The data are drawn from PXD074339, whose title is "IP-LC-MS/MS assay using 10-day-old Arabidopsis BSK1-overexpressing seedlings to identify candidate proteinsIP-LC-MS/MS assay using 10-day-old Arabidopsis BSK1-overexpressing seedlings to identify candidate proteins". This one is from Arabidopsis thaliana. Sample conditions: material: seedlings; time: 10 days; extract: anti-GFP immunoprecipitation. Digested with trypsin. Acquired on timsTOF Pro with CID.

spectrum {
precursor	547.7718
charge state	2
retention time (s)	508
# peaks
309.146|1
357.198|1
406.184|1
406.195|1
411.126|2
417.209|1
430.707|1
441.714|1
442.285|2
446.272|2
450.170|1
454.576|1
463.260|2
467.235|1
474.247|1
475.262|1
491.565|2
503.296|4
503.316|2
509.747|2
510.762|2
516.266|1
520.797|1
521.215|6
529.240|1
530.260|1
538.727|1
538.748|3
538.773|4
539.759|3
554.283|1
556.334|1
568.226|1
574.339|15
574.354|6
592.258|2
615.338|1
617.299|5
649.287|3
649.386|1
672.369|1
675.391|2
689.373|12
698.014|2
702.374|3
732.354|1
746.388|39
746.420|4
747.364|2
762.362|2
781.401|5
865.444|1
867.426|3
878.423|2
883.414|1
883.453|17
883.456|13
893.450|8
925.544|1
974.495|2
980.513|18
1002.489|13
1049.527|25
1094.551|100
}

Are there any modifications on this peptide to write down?
None.

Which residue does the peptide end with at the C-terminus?
That is arginine (R).

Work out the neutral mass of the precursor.
1093.529 Da [(m/z − 1.00728) × 2].

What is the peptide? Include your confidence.
GGPHGDAGLTGR
Estimated probability: 99%

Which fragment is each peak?
446.272 (y4) | 503.296 (y5) | 574.339 (y6) | 689.373 (y7) | 746.388 (y8) | 883.453 (y9) | 980.513 (y10) | 406.184 (b5) | 521.215 (b6) | 592.258 (b7) | 649.287 (b8) | 762.362 (b9) | 556.334 (y6-H2O) | 865.444 (y9-H2O) | 510.762 (y11-NH3 2+) | 538.773 (prec-H2O 2+) | 1094.551 (prec)